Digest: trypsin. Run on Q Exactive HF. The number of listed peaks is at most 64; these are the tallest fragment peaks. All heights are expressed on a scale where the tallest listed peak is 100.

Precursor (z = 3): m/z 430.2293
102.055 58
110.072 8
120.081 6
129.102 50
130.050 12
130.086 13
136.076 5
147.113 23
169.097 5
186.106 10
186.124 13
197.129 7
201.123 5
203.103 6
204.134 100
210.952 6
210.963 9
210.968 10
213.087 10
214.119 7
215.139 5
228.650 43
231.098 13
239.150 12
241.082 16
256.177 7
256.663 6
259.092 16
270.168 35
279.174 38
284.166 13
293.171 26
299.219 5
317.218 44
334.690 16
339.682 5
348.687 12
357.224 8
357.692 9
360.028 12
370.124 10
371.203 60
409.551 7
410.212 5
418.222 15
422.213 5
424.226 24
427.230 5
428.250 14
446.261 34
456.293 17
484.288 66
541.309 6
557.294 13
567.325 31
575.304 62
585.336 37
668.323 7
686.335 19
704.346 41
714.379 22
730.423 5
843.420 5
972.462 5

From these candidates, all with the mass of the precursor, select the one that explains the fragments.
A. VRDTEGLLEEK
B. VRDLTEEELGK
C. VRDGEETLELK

B, VRDLTEEELGK.

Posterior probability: 99%
Peaks accounted for: [(102.06, "imm(E)"), (120.08, "b2-NH3++"), (129.10, "y1-H2O"), (130.09, "y1-NH3"), (147.11, "y1"), (186.11, "b3++"), (186.12, "y2-H2O"), (197.13, "internal LT-H2O"), (203.10, "internal TE-CO"), (204.13, "y2"), (213.09, "internal TE-H2O"), (215.14, "internal LT"), (231.10, "internal TE"), (239.15, "b2-NH3"), (241.08, "internal EE-H2O"), (256.18, "b2"), (259.09, "internal EE"), (284.17, "b5-H2O++"), (293.17, "b5++"), (317.22, "y3"), (348.69, "b6-H2O++"), (357.69, "b6++"), (371.20, "b3"), (422.21, "b7++"), (424.23, "p-H2O+++"), (428.25, "y4-H2O"), (446.26, "y4"), (456.29, "a4"), (484.29, "b4"), (557.29, "y5-H2O"), (567.33, "b5-H2O"), (575.30, "y5"), (585.34, "b5"), (686.34, "y6-H2O"), (704.35, "y6"), (714.38, "b6"), (843.42, "b7"), (972.46, "b8")]